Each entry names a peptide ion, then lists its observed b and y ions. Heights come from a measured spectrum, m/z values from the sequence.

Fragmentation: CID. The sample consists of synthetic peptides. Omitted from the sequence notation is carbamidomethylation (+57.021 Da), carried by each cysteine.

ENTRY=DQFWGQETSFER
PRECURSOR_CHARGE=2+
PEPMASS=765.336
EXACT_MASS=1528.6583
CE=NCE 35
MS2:
* 244.093 -> 190 (b2)
* 304.162 -> 59 (y2)
* 391.161 -> 321 (b3)
* 451.230 -> 99 (y3)
* 477.220 -> 4 (y8++)
* 538.262 -> 201 (y4)
* 570.259 -> 37 (y9++)
* 577.241 -> 265 (b4)
* 634.262 -> 99 (b5)
* 639.310 -> 241 (y5)
* 643.794 -> 515 (y10++)
* 707.823 -> 46 (y11++)
* 768.352 -> 4 (y6)
* 891.363 -> 132 (b7)
* 896.411 -> 111 (y7)
* 953.432 -> 999 (y8)
* 992.411 -> 95 (b8)
* 1079.443 -> 49 (b9)
* 1139.512 -> 559 (y9)
* 1226.511 -> 47 (b10)
* 1286.580 -> 282 (y10)
* 1355.554 -> 63 (b11)

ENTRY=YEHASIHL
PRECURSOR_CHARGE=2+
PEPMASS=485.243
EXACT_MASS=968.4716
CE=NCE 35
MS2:
* 251.108 -> 24 (b4++)
* 269.161 -> 92 (y2)
* 293.113 -> 92 (b2)
* 339.190 -> 999 (y6++)
* 382.245 -> 17 (y3)
* 403.711 -> 49 (y7++)
* 419.696 -> 782 (b7++)
* 430.172 -> 150 (b3)
* 469.277 -> 119 (y4)
* 501.209 -> 46 (b4)
* 540.314 -> 190 (y5)
* 588.241 -> 14 (b5)
* 677.373 -> 278 (y6)
* 701.325 -> 52 (b6)
* 806.416 -> 11 (y7)
* 838.384 -> 28 (b7)

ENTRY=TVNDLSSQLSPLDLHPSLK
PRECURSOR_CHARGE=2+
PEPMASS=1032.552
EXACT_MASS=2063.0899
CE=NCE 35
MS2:
* 315.166 -> 22 (b3)
* 347.229 -> 29 (y3)
* 430.193 -> 78 (b4)
* 444.282 -> 626 (y4)
* 510.298 -> 36 (y9++)
* 543.277 -> 73 (b5)
* 553.814 -> 49 (y10++)
* 581.341 -> 205 (y5)
* 610.356 -> 40 (y11++)
* 630.309 -> 49 (b6)
* 674.385 -> 72 (y12++)
* 694.425 -> 563 (y6)
* 717.341 -> 105 (b7)
* 761.417 -> 65 (y14++)
* 809.452 -> 160 (y7)
* 817.959 -> 146 (y15++)
* 845.400 -> 119 (b8)
* 859.441 -> 50 (b16++)
* 875.473 -> 149 (y16++)
* 922.536 -> 148 (y8)
* 932.494 -> 353 (y17++)
* 958.484 -> 424 (b9)
* 959.499 -> 306 (b18++)
* 1019.588 -> 999 (y9)
* 1045.516 -> 141 (b10)
* 1106.620 -> 820 (y10)
* 1142.569 -> 22 (b11)
* 1219.704 -> 398 (y11)
* 1255.653 -> 75 (b12)
* 1347.763 -> 109 (y12)
* 1370.680 -> 162 (b13)
* 1434.795 -> 210 (y13)
* 1483.764 -> 117 (b14)
* 1521.827 -> 275 (y14)
* 1620.823 -> 591 (b15)
* 1634.911 -> 66 (y15)
* 1717.875 -> 54 (b16)
* 1749.938 -> 20 (y16)
* 1804.908 -> 17 (b17)
* 1863.981 -> 7 (y17)
* 1917.992 -> 51 (b18)

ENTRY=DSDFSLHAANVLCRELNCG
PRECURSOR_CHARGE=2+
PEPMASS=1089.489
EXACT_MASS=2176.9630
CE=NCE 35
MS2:
* 318.093 -> 6 (b3)
* 350.113 -> 31 (y3)
* 463.197 -> 23 (y4)
* 465.162 -> 30 (b4)
* 552.194 -> 28 (b5)
* 579.265 -> 8 (b11++)
* 592.240 -> 22 (y5)
* 617.787 -> 5 (y10++)
* 653.306 -> 7 (y11++)
* 665.278 -> 54 (b6)
* 748.341 -> 312 (y6)
* 757.354 -> 293 (y13++)
* 793.873 -> 77 (b14++)
* 802.337 -> 396 (b7)
* 813.896 -> 147 (y14++)
* 857.412 -> 89 (y15++)
* 858.394 -> 261 (b15++)
* 873.374 -> 422 (b8)
* 908.371 -> 380 (y7)
* 914.936 -> 363 (b16++)
* 930.946 -> 585 (y16++)
* 944.411 -> 288 (b9)
* 971.957 -> 788 (b17++)
* 988.459 -> 149 (y17++)
* 1021.455 -> 559 (y8)
* 1031.975 -> 639 (y18++)
* 1051.973 -> 336 (b18++)
* 1058.454 -> 230 (b10)
* 1120.524 -> 223 (y9)
* 1157.522 -> 308 (b11)
* 1234.567 -> 518 (y10)
* 1270.606 -> 196 (b12)
* 1305.604 -> 782 (y11)
* 1376.641 -> 999 (y12)
* 1430.637 -> 110 (b13)
* 1513.700 -> 556 (y13)
* 1586.738 -> 51 (b14)
* 1626.784 -> 71 (y14)
* 1713.816 -> 48 (y15)
* 1715.781 -> 49 (b15)
* 1828.865 -> 90 (b16)
* 1860.884 -> 2 (y16)
* 1942.908 -> 12 (b17)
* 1975.911 -> 1 (y17)

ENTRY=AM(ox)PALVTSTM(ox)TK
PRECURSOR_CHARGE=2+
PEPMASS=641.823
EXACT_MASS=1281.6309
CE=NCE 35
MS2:
* 219.080 -> 152 (b2)
* 248.160 -> 6 (y2)
* 316.133 -> 5 (b3)
* 387.170 -> 73 (b4)
* 392.199 -> 1 (y7++)
* 395.196 -> 23 (y3)
* 496.244 -> 48 (y4)
* 500.254 -> 197 (b5)
* 532.786 -> 671 (y10++)
* 583.276 -> 89 (y5)
* 599.322 -> 163 (b6)
* 606.304 -> 13 (y11++)
* 684.323 -> 231 (y6)
* 700.370 -> 66 (b7)
* 783.392 -> 321 (y7)
* 787.402 -> 32 (b8)
* 888.450 -> 13 (b9)
* 896.476 -> 153 (y8)
* 967.513 -> 12 (y9)
* 1035.485 -> 8 (b10)
* 1064.566 -> 999 (y10)
* 1136.533 -> 10 (b11)

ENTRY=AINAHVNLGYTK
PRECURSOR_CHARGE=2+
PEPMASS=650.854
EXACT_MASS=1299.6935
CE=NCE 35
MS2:
* 185.128 -> 8 (b2)
* 248.160 -> 107 (y2)
* 299.171 -> 159 (b3)
* 348.190 -> 3 (y6++)
* 360.693 -> 5 (b7++)
* 370.208 -> 93 (b4)
* 397.724 -> 1 (y7++)
* 411.224 -> 76 (y3)
* 417.235 -> 25 (b8++)
* 445.746 -> 2 (b9++)
* 466.253 -> 411 (y8++)
* 468.245 -> 200 (y4)
* 501.772 -> 126 (y9++)
* 507.267 -> 288 (b5)
* 527.277 -> 13 (b10++)
* 558.793 -> 999 (y10++)
* 577.801 -> 40 (b11++)
* 581.329 -> 130 (y5)
* 606.336 -> 329 (b6)
* 615.336 -> 150 (y11++)
* 695.372 -> 568 (y6)
* 720.379 -> 98 (b7)
* 794.441 -> 732 (y7)
* 833.463 -> 200 (b8)
* 890.484 -> 166 (b9)
* 931.500 -> 869 (y8)
* 1002.537 -> 277 (y9)
* 1053.548 -> 284 (b10)
* 1116.580 -> 289 (y10)
* 1154.595 -> 88 (b11)
* 1229.664 -> 1 (y11)